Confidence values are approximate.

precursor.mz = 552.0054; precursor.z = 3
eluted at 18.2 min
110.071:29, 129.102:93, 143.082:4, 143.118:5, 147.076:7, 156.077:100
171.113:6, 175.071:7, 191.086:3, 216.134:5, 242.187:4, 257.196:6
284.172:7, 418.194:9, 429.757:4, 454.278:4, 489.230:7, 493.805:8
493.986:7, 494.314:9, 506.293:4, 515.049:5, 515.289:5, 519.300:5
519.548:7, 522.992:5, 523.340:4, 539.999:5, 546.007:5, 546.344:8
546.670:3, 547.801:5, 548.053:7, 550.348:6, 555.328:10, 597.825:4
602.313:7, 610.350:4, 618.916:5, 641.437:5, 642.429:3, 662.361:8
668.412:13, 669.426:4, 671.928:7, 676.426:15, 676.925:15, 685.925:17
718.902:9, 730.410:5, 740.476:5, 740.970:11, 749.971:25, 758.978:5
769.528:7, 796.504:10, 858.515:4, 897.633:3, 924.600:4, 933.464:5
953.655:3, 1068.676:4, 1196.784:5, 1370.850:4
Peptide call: SSKDAIKKKLTGIKH
Match probability: 0.99
Other contenders: none in contention
Mods: none; Chemical formula: C73H132N22O21; Calculated mass: 1652.9937 Da; Precursor mass error: +0.4 ppm; Explained intensity: 62%; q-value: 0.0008; From protein: Cofilin-1 (CFL1, P23528); Protein positions: 119-133
Peak assignments: y1 at 156.077 | y2 at 284.172 | y4 at 454.278 | y5 at 555.328 | y6 at 668.412 | y7 at 796.504 | y8 at 924.600 | y11 2+ at 618.916 | y12 2+ at 676.426 | y13 2+ at 740.476 | y13 3+ at 493.986 | b2 at 175.071 | b4 at 418.194 | b5 at 489.230 | b6 at 602.313 | b7 at 730.410 | b8 at 858.515 | b8 2+ at 429.757 | b9 2+ at 493.805 | b10 2+ at 550.348 | b13 at 1370.850 | b13 2+ at 685.925 | b14 2+ at 749.971 | b3-H2O 2+ at 143.082 | b13-H2O 2+ at 676.925 | b14-H2O 2+ at 740.970 | a2 at 147.076 | prec-H2O 3+ at 546.007 | internal GI-CO at 143.118 | internal GI at 171.113 | internal SK at 216.134 | internal IK at 242.187 | internal KK at 257.196 | imm. H at 110.071 | prec-H2O 3+ iso1 at 546.344

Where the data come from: The study's record names Escherichia coli and Homo sapiens. Sample details: strain: A549; material: cells. Digestion enzyme: none used. The instrument in this experiment was Orbitrap Exploris 480; ions were fragmented by HCD.